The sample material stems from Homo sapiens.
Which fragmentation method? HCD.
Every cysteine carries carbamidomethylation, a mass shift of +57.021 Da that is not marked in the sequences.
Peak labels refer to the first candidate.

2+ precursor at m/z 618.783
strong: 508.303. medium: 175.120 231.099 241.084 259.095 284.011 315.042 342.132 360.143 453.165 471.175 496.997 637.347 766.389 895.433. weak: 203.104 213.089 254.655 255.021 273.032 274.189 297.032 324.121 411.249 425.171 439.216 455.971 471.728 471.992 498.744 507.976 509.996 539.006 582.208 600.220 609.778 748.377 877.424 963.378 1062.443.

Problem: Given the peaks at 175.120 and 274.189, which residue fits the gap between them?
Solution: The gap comes to 99.069. The residue that fits is valine (V), residue mass 99.068.

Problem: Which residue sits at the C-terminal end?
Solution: Arginine, symbol R.

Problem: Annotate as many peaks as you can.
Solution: 175.120 -> y1; 274.189 -> y2; 411.249 -> y3; 508.303 -> y4; 637.347 -> y5; 766.389 -> y6; 895.433 -> y7; 498.744 -> y8 2+; 241.084 -> b2; 342.132 -> b3; 471.175 -> b4; 600.220 -> b5; 963.378 -> b8; 1062.443 -> b9; 748.377 -> y6-H2O; 877.424 -> y7-H2O; 439.216 -> y7-H2O 2+; 324.121 -> b3-H2O; 453.165 -> b4-H2O; 582.208 -> b5-H2O; 213.089 -> a2; 609.778 -> precursor-H2O 2+; 203.104 -> ET-CO internal; 231.099 -> ET internal; 259.095 -> EE internal; 360.143 -> ETE internal

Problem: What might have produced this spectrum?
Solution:
1. (-17.03)-QETEEEPHVR - firm, 99%

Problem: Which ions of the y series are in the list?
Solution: y1, y2, y3, y4, y5, y6, y7 and y8.

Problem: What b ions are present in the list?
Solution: b2, b3, b4, b5, b8 and b9.

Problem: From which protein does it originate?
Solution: Solute carrier family 35 member F1 (SLC35F1, Q5T1Q4), residues 397 to 406.

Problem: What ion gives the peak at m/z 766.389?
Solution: m/z 766.389 is due to y6, that is, the last 6 residues (EEPHVR), charge 1+.